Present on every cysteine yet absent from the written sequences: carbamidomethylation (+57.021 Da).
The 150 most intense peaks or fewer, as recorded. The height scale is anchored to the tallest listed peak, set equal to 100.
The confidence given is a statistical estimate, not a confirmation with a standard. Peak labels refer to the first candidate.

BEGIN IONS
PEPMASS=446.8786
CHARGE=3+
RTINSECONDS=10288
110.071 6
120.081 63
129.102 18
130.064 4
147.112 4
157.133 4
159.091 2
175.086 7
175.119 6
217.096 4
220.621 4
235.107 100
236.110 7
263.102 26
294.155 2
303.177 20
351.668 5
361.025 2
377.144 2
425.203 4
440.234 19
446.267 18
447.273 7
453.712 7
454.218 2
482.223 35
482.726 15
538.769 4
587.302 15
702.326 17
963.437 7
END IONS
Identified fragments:
y1 +R	175.12
y3 +GA	303.18
y4 +H	440.23
y4 2+	220.62
y5 +F	587.30
y5 2+	294.16
y6 +D	702.33
y6 2+	351.67
y7 2+ +F	425.20
y8 2+ +G	453.71
y9 +G	963.44
y9 2+	482.22
y10 2+ +L	538.77
b2 +DF	263.10
a2	235.11
int GGFD	377.14
imm. H	110.07
imm. F	120.08
a2 isotope	236.11
y8 2+ isotope	454.22
y9 2+ isotope	482.73
Potential peptides:
1) DFLGGFDFHGAR [99%]
Elemental formula: C62H83N17O17 | Error: -1.0 ppm | Bond coverage: 9 of 11 | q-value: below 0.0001 | Taxon: Pseudomonas putida | Precursor neutral mass: 1337.614 Da | Residues the ladder does not order: D1-F2, G10-A11

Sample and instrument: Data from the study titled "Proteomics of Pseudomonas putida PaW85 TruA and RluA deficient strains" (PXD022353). Sampled organism(s): Pseudomonas putida KT2440. The sample: strain: PaW85 (KT2440 isogenic); material: whole cells; genotype: rluA deletion; medium: M9 glucose + casamino acids; time: mid-log phase. The proteins were cleaved with trypsin. Instrument for these spectra: LTQ Orbitrap XL.